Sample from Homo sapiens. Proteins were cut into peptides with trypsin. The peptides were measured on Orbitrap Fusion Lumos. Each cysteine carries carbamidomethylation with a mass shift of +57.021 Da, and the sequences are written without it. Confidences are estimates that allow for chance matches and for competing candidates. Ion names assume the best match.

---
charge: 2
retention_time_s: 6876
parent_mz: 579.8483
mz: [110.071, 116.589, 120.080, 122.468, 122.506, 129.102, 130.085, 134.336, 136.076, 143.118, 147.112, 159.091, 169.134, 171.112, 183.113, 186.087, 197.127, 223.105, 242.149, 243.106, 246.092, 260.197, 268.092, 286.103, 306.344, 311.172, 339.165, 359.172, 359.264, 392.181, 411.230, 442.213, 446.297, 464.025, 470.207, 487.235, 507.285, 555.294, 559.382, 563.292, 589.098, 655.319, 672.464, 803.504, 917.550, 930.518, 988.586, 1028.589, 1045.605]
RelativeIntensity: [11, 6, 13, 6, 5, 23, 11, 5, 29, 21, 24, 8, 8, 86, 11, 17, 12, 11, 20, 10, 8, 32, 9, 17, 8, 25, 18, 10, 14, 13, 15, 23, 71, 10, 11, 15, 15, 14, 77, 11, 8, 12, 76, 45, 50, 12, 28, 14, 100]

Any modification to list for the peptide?
No, there is none to report.

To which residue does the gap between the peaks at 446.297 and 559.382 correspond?
The gap comes to 113.085. The residue that fits is leucine or isoleucine (L/I), residue mass 113.084.

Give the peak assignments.
- 147.112: y1
- 260.197: y2
- 359.264: y3
- 446.297: y4
- 559.382: y5
- 672.464: y6
- 803.504: y7
- 917.550: y8
- 988.586: y9
- 1045.605: y10
- 171.112: b2
- 242.149: b3
- 487.235: b5
- 129.102: y1-H2O
- 130.085: y1-NH3
- 339.165: b4-NH3
- 470.207: b5-NH3
- 143.118: a2
- 186.087: internal-AN
- 243.106: internal-GAN
- 246.092: internal-NM
- 359.172: internal-NML

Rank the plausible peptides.
1) LGANMLISVLK	99%

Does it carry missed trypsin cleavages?
The peptide contains none.

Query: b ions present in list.
b2, b3 and b5.